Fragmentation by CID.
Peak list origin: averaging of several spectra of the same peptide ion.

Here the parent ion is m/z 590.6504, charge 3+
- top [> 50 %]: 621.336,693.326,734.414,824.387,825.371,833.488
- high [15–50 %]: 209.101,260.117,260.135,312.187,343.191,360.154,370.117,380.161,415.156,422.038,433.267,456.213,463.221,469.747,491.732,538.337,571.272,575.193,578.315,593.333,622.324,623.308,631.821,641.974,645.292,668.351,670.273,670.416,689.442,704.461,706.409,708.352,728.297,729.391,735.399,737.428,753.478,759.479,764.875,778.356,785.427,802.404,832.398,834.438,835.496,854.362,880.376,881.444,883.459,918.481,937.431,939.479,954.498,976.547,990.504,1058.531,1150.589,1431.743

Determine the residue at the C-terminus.
Histidine, i.e. H.

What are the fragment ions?
209.101 b_2, 360.154 internal LMD, 380.161 y_3, 578.315 y_5, 593.333 a_6, 621.336 b_6, 631.821 y_11^2, 693.326 y_6, 706.409 a_7, 734.414 b_7, 824.387 y_7, 833.488 b_8, 937.431 y_8

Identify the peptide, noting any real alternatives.
1. AHELGLLVLMDVVHSH (0.99)

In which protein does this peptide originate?
1,4-alpha-glucan-branching enzyme 2, chloroplastic/amyloplastic (SBE1, Q08047), residues 366 to 381.

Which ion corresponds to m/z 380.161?
The peak at m/z 380.161 is the ion y_3, which here means the last 3 residues (HSH), charge 1+.

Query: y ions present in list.
y3, y5, y6, y7, y8 and y11.